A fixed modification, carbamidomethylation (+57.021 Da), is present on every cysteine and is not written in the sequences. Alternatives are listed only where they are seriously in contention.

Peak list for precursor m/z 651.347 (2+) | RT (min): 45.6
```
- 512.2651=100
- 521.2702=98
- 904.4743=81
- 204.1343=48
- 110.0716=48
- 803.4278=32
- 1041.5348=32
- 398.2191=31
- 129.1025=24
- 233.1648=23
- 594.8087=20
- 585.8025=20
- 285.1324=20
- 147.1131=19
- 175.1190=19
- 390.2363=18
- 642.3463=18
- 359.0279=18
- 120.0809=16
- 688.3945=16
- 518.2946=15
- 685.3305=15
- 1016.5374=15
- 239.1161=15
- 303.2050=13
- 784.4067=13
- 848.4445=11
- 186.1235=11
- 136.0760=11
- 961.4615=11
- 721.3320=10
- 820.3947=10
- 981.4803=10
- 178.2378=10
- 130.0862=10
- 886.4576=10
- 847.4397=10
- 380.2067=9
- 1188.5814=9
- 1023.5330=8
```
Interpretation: IFHTDAVQSVGK
How sure: firm, 99%
Modifications: none
Formula: C58H92N16O18
Calculated monoisotopic mass: 1300.6776 Da
Matched intensity: 83%
Bond coverage: 11 of 11
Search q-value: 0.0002
Measured neutral mass: 1300.679 Da
Specificity: one end was not made by the enzyme
Order not shown by the fragments: none
Fragment assignments:
110.0716 imm H
120.0809 imm F
129.1025 y1-18
130.0862 y1-17
147.1131 y1
186.1235 y2-18
204.1343 y2
233.1648 a2
239.1161 int. HT
303.2050 y3
380.2067 b3-18
390.2363 y4
398.2191 b3
512.2651 y10-18^2
518.2946 y5
521.2702 y10^2
585.8025 y11-18^2
594.8087 y11^2
642.3463 precursor-18^2
685.3305 b6
688.3945 y7
784.4067 b7
803.4278 y8
886.4576 y9-18
904.4743 y9
981.4803 b9-18
1023.5330 y10-18
1041.5348 y10

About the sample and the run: The sample comes from Moorella thermoacetica ATCC 39073. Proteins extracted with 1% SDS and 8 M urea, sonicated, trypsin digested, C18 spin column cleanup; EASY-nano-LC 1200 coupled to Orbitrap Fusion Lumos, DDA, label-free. Sample details: strain: ATCC 39073. Enzymatic digestion was performed using trypsin. Acquired on Orbitrap Fusion Lumos with HCD.